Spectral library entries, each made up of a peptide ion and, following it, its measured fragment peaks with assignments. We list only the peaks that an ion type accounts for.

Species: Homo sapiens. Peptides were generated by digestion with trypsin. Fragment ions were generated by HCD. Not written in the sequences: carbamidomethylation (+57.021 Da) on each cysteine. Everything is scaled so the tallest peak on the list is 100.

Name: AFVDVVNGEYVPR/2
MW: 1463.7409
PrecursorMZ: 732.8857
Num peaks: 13
120.081 100 imm. F
136.076 63 imm. Y
175.119 40 y1
191.118 29 a2
219.113 42 b2
272.172 25 y2
314.172 11 internal-VDV
433.207 17 b4
532.275 9 b5
720.368 13 y6
834.409 27 y7
933.478 31 y8
1147.581 24 y10
Conf.: strong

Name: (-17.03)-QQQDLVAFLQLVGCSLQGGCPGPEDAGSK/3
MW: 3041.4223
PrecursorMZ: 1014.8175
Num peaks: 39
120.081 12 imm. F
129.102 7 y1-H2O
130.086 5 y1-NH3
147.113 10 y1
201.123 5 internal-SL
234.145 4 y2
240.098 9 b2
242.150 8 internal-LQ
244.092 17 internal-QD
291.166 9 y3
341.218 4 internal-QLV
356.194 4 internal-LQGG
357.175 6 internal-QDL
362.203 10 y4
368.156 14 b3
389.219 5 internal-FLQ
429.204 14 y9^2
460.251 4 internal-AFLQ
466.155 7 b4-NH3
477.231 8 y5
483.183 100 b4
496.205 6 internal-PGPED
568.270 11 a5
596.266 56 b5
695.335 38 b6
703.327 12 y7
760.341 7 y8
766.372 27 b7
857.398 68 y9
913.436 12 b8
1026.529 6 b9
1074.447 10 y11
1131.467 31 y12
1242.505 9 y13-NH3
1259.533 9 y13
1267.665 8 b11
1459.644 5 y15
1676.694 14 y17
1775.768 5 y18
Conf.: very strong

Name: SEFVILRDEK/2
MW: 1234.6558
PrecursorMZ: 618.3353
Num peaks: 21
120.081 78 imm. F
129.102 43 y1-H2O
130.086 25 y1-NH3
147.113 43 y1
185.164 14 internal-VI-CO
189.087 49 a2
213.160 14 internal-VI
217.082 100 b2
219.149 22 internal-FV-CO
247.144 10 internal-FV
258.145 40 y2-H2O
276.155 36 y2
364.150 63 b3
463.217 18 b4
510.298 32 y8^2
547.282 12 y4
660.368 36 y5
773.451 70 y6
872.522 38 y7
960.516 30 b8
1019.589 31 y8
Conf.: very strong

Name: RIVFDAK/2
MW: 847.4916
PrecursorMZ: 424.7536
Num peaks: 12
120.081 9 imm. F
129.102 65 y1-H2O
130.086 35 y1-NH3
147.113 59 y1
200.139 10 y2-H2O
201.123 13 y2-NH3
218.150 67 y2
369.260 6 b3
516.329 7 b4
614.332 10 b5-NH3
631.356 100 b5
702.399 17 b6
Conf.: very strong

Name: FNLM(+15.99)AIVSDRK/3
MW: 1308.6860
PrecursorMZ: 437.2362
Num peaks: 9
120.081 100 imm. F
129.102 12 y1-H2O
130.086 8 y1-NH3
147.113 14 y1
262.117 4 b2
505.271 9 y4
604.341 11 y5
717.425 3 y6
788.458 3 y7
Conf.: very strong